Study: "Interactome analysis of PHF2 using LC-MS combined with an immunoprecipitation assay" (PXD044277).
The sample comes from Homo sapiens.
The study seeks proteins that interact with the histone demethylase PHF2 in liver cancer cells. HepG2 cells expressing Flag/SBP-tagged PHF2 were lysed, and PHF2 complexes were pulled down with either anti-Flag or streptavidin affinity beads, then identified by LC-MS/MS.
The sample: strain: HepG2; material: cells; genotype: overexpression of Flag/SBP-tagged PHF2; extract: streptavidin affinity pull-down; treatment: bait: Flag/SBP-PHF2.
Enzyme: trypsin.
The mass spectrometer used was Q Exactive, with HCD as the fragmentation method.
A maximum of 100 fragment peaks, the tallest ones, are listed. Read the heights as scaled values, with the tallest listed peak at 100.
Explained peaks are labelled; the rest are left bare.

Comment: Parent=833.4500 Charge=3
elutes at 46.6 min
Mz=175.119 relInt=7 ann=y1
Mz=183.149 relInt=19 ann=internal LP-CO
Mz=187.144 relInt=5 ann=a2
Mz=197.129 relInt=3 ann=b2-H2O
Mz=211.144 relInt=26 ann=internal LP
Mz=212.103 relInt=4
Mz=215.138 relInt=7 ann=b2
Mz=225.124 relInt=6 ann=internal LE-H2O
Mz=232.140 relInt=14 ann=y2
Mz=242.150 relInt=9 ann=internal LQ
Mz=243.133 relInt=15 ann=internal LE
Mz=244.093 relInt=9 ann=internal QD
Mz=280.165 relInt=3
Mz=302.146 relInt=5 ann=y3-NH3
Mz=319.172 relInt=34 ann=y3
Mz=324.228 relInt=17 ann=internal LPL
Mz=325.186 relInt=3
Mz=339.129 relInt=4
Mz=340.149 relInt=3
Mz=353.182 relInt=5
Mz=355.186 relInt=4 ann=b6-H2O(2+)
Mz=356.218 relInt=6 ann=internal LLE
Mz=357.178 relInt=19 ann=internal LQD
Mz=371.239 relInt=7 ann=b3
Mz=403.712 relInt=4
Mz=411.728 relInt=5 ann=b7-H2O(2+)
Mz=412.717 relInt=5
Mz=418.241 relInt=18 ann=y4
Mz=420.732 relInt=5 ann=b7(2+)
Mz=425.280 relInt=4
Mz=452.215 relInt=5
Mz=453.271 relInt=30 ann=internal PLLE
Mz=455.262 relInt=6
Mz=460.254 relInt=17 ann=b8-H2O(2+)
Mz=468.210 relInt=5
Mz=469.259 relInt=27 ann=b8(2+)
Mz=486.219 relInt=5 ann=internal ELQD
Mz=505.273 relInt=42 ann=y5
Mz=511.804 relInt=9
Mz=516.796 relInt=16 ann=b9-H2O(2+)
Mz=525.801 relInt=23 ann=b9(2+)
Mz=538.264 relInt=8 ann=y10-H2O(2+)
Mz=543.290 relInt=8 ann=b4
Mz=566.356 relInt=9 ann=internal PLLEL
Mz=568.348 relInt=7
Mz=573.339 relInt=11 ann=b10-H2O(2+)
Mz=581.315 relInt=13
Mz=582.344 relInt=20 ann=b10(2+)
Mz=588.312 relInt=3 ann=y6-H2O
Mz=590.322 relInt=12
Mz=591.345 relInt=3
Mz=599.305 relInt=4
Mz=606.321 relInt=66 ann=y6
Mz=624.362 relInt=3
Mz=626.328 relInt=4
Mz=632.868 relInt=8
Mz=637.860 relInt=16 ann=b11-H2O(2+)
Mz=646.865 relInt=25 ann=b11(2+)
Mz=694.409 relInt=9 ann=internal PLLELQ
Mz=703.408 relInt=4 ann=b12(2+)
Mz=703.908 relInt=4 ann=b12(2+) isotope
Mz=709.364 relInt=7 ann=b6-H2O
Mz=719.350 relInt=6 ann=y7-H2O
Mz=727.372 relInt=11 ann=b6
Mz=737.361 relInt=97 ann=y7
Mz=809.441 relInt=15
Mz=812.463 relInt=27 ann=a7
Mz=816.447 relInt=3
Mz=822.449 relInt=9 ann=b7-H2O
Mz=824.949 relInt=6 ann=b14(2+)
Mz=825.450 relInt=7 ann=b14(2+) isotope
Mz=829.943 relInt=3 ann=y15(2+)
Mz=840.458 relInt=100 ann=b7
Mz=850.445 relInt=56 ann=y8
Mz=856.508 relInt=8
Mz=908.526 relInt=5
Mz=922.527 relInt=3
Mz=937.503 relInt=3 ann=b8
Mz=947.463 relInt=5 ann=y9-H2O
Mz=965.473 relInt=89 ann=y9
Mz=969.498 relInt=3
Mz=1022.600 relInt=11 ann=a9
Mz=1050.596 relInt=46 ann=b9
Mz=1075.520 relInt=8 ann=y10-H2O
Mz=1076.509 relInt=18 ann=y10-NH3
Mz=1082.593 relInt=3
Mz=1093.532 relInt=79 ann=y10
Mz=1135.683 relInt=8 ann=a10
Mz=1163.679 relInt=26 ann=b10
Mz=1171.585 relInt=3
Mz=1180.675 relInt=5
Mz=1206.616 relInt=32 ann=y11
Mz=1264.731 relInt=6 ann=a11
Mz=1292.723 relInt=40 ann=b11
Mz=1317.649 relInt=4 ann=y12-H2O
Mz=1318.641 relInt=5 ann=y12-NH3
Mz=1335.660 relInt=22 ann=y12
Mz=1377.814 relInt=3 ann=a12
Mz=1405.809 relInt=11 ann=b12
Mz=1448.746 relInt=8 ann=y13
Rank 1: TLRD[Carbamidomethyl]PSLPLLELQDIMTSVSGR (probable, 90%)
Chemical formula: C107H184N30O36S
Calculated mass: 2497.3210 Da
Organism: Homo sapiens
Neutral mass: 2497.328 Da
Residues whose order the peaks leave open: T1-L2, P5-S6